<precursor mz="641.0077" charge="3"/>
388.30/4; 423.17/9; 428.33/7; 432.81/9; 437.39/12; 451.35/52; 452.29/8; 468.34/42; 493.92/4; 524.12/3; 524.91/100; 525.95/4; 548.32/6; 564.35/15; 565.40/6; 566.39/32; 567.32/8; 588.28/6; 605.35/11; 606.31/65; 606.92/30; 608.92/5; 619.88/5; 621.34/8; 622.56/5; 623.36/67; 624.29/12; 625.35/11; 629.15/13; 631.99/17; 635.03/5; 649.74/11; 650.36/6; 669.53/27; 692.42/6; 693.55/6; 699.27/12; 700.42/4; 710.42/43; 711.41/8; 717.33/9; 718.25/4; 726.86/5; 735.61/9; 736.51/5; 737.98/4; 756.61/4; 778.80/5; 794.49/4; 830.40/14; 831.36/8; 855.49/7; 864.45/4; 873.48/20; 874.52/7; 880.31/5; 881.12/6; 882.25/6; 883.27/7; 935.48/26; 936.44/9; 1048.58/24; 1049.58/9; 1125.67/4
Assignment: [+304.2071]-EETAEAIYSGDK[+304.2071] - almost certain, 99%
Formula: C71[13C]14H135N15[15N]4O30
Calculated mass: 1919.9973 Da
Explained intensity: 71%
Backbone bonds with an ion: 7 of 11
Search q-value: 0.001
Fragment ions:
- 451.35: y1
- 566.39: y2
- 623.36: y3
- 710.42: y4
- 873.48: y5
- 437.39: y5^2+
- 493.92: y6^2+
- 864.45: b5
- 432.81: b5^2+
- 935.48: b6
- 468.34: b6^2+
- 1048.58: b7
- 524.91: b7^2+
- 606.31: b8^2+
- 649.74: b9^2+
- 548.32: y2-H2O
- 605.35: y3-H2O
- 692.42: y4-H2O
- 855.49: y5-H2O
- 717.33: b4-H2O
- 669.53: b10-H2O^2+
- 726.86: b11-H2O^2+
- 452.29: y1 13C
- 567.32: y2 13C
- 624.29: y3 13C
- 711.41: y4 13C
- 718.25: b4-H2O 13C
- 874.52: y5 13C
- 936.44: b6 13C
- 1049.58: b7 13C

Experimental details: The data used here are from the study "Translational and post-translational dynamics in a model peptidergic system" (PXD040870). Species sampled: Rattus norvegicus. Experimental condition: strain: Sprague Dawley; material: supraoptic nucleus (neuronal cell bodies); group: treatments mixed within TMT plex: control and 48 h water deprivation; fraction: 13. Digestion of the proteins employed trypsin. Run on Orbitrap Fusion Lumos, fragmented with CID. Fragments were measured at unit resolution, so match them within 0.5 m/z.